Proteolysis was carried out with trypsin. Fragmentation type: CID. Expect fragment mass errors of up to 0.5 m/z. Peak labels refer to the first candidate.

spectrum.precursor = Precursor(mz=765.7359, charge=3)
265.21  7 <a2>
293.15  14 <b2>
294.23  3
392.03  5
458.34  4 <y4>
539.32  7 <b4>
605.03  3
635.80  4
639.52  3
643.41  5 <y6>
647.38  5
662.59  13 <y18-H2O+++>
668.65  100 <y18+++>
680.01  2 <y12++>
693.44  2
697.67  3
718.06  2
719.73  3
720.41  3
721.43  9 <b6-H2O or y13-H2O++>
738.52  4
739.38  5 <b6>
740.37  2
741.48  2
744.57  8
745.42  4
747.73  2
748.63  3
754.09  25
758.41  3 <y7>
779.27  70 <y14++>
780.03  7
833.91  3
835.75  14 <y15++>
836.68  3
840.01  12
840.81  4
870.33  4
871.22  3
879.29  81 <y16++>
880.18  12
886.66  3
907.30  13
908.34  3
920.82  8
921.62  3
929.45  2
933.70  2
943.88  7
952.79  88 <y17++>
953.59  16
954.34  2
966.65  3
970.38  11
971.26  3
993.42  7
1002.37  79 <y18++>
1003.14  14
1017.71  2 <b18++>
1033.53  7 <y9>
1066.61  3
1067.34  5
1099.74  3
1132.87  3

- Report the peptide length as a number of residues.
  20 residues.

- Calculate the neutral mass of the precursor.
  2294.186 Da, where the mass equals 3 times (m/z − 1.00728).

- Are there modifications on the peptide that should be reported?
  Yes, the peptide carries oxidation on M4.

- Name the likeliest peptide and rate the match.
  YEVM(+15.99)SIPTLIVFKDGQPVDK (near certain)